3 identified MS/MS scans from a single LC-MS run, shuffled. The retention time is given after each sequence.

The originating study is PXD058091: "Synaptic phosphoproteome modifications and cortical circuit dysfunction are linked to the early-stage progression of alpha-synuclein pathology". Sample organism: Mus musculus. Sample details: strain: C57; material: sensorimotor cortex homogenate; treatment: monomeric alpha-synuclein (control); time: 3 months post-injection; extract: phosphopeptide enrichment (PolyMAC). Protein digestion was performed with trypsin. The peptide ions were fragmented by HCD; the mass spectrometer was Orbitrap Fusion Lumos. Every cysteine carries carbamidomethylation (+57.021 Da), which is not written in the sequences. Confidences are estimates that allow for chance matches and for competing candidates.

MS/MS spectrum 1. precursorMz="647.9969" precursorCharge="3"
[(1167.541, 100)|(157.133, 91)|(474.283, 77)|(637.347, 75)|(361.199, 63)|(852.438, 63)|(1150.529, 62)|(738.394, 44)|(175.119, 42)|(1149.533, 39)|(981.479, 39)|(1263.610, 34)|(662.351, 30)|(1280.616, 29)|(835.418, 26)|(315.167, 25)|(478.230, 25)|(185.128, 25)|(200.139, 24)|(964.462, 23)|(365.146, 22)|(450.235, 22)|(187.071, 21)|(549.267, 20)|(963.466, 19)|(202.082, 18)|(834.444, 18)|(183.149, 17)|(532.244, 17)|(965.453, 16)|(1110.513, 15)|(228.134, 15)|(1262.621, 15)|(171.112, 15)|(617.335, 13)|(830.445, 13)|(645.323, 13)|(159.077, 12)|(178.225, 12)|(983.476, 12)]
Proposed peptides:
1. ALYSNILGEENTYLWR (very strong, 99%)
Annotation:
[(1167.541, 100) y9|(157.133, 91) a2|(474.283, 77) y3|(637.347, 75) y4|(361.199, 63) y2|(852.438, 63) y6|(1150.529, 62) none|(738.394, 44) y5|(175.119, 42) y1|(1149.533, 39) y9-H2O|(981.479, 39) y7|(1263.610, 34) y10-NH3|(662.351, 30) b6|(1280.616, 29) y10|(835.418, 26) y6-NH3|(315.167, 25) internal-SNI|(478.230, 25) internal-LYSN|(185.128, 25) b2|(200.139, 24) internal-NI-CO|(964.462, 23) y7-H2O 13C|(365.146, 22) internal-YSN|(450.235, 22) none|(187.071, 21) internal-GE|(549.267, 20) b5|(963.466, 19) y7-H2O|(202.082, 18) internal-SN|(834.444, 18) none|(183.149, 17) none|(532.244, 17) b5-NH3|(965.453, 16) none|(1110.513, 15) y8|(228.134, 15) internal-NI|(1262.621, 15) y10-H2O|(171.112, 15) internal-LG|(617.335, 13) none|(830.445, 13) none|(645.323, 13) b6-NH3|(159.077, 12) internal-GE-CO|(178.225, 12) none|(983.476, 12) none]
RT: 91.1 min

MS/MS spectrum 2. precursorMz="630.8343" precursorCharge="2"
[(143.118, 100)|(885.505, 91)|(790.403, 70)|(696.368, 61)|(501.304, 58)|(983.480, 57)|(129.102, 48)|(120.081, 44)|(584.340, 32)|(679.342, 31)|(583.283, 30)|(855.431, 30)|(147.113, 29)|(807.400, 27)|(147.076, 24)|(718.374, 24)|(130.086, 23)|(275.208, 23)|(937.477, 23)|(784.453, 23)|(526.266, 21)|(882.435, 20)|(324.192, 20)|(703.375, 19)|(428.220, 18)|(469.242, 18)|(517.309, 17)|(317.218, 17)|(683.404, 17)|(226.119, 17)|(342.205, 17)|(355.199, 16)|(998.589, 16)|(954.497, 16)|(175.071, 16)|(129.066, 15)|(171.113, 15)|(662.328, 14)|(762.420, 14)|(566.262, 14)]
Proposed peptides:
1. [Gln->pyro-Glu]-QVLFSADDRVK (very strong, 99%)
Annotation:
[(143.118, 100) none|(885.505, 91) none|(790.403, 70) y7|(696.368, 61) none|(501.304, 58) none|(983.480, 57) none|(129.102, 48) y1-H2O|(120.081, 44) immonium F|(584.340, 32) none|(679.342, 31) none|(583.283, 30) none|(855.431, 30) none|(147.113, 29) y1|(807.400, 27) none|(147.076, 24) none|(718.374, 24) none|(130.086, 23) y1-NH3|(275.208, 23) none|(937.477, 23) y8|(784.453, 23) none|(526.266, 21) none|(882.435, 20) none|(324.192, 20) b3|(703.375, 19) y6|(428.220, 18) none|(469.242, 18) y8++|(517.309, 17) y4|(317.218, 17) none|(683.404, 17) none|(226.119, 17) none|(342.205, 17) none|(355.199, 16) none|(998.589, 16) none|(954.497, 16) none|(175.071, 16) none|(129.066, 15) none|(171.113, 15) none|(662.328, 14) none|(762.420, 14) none|(566.262, 14) none]
RT: 55.7 min

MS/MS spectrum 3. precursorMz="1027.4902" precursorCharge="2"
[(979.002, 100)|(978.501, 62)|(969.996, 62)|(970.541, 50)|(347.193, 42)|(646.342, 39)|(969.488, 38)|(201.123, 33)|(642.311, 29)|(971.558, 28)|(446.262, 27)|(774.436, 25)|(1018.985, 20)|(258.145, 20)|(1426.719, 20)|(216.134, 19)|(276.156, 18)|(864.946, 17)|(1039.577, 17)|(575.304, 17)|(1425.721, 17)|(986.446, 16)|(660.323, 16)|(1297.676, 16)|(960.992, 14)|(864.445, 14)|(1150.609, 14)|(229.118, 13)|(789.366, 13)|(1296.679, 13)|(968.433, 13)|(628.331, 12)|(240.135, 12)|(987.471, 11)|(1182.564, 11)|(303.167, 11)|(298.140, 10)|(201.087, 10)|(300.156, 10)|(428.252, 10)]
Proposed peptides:
1. EVSSKEEQS[Phospho]PVKAEVAEK (very strong, 99%)
Annotation:
[(979.002, 100) precursor-H3PO4++ 13C|(978.501, 62) precursor-H3PO4++|(969.996, 62) none|(970.541, 50) none|(347.193, 42) y3|(646.342, 39) y6|(969.488, 38) none|(201.123, 33) a2|(642.311, 29) b6-H2O|(971.558, 28) none|(446.262, 27) y4|(774.436, 25) y7|(1018.985, 20) precursor-NH3++|(258.145, 20) y2-H2O|(1426.719, 20) y13-H3PO4 13C|(216.134, 19) internal-SK|(276.156, 18) y2|(864.946, 17) y16-H3PO4++ 13C|(1039.577, 17) y10-H3PO4|(575.304, 17) y5|(1425.721, 17) y13-H3PO4|(986.446, 16) b9-H3PO4|(660.323, 16) b6|(1297.676, 16) y12-H3PO4 13C|(960.992, 14) none|(864.445, 14) y16-H3PO4++|(1150.609, 14) none|(229.118, 13) b2|(789.366, 13) b7|(1296.679, 13) y12-H3PO4|(968.433, 13) none|(628.331, 12) y6-H2O|(240.135, 12) none|(987.471, 11) none|(1182.564, 11) b11-H3PO4|(303.167, 11) internal-SSK|(298.140, 10) b3-H2O|(201.087, 10) internal-AE|(300.156, 10) internal-AEV|(428.252, 10) y4-H2O]
RT: 17.7 min